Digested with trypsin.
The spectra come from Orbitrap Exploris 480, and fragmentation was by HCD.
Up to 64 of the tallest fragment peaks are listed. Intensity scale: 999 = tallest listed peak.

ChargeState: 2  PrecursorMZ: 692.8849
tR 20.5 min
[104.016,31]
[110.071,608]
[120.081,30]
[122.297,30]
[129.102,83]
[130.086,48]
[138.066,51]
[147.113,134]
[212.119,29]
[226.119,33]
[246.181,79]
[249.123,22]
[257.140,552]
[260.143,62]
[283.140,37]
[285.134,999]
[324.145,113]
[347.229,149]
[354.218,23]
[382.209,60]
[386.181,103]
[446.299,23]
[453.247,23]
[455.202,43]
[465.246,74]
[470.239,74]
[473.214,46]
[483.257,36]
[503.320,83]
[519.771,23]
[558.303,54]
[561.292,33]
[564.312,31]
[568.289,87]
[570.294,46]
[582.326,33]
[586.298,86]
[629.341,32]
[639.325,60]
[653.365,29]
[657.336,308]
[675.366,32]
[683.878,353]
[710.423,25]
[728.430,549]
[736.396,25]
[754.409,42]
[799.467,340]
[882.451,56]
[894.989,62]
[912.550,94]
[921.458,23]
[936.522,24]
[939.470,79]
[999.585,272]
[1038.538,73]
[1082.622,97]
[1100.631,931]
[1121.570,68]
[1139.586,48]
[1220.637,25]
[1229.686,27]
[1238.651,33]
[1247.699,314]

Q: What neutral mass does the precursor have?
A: Applying (m/z − 1.00728) × 2 yields 1383.755 Da.

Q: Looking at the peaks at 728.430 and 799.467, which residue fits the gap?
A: Spacing 71.037 -> alanine (A), residue mass 71.037.

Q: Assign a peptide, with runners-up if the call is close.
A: HFTSIAPQGVTVK
Chance of being right: 0.99
Other candidates: n/a

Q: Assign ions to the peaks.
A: 110.07 (H immonium); 120.08 (F immonium); 129.10 (y1-H2O); 130.09 (y1-NH3); 147.11 (y1); 226.12 (int(PQ)); 246.18 (y2); 249.12 (int(FT)); 257.14 (a2); 283.14 (int(PQG)); 285.13 (b2); 347.23 (y3); 382.21 (int(PQGV)); 386.18 (b3); 446.30 (y4); 455.20 (b4-H2O); 470.24 (b9^2); 473.21 (b4); 483.26 (int(PQGVT)); 503.32 (y5); 519.77 (b10^2); 558.30 (a5); 561.29 (b11-H2O^2); 568.29 (b5-H2O); 570.29 (b11^2); 582.33 (int(PQGVTV)); 586.30 (b5); 629.34 (a6); 639.33 (b6-H2O); 657.34 (b6); 683.88 (p-H2O^2); 710.42 (y7-H2O); 728.43 (y7); 799.47 (y8); 882.45 (b8); 912.55 (y9); 921.46 (b9-H2O); 939.47 (b9); 999.59 (y10); 1038.54 (b10); 1082.62 (y11-H2O); 1100.63 (y11); 1121.57 (b11-H2O); 1139.59 (b11); 1220.64 (b12-H2O); 1229.69 (y12-H2O); 1238.65 (b12); 1247.70 (y12)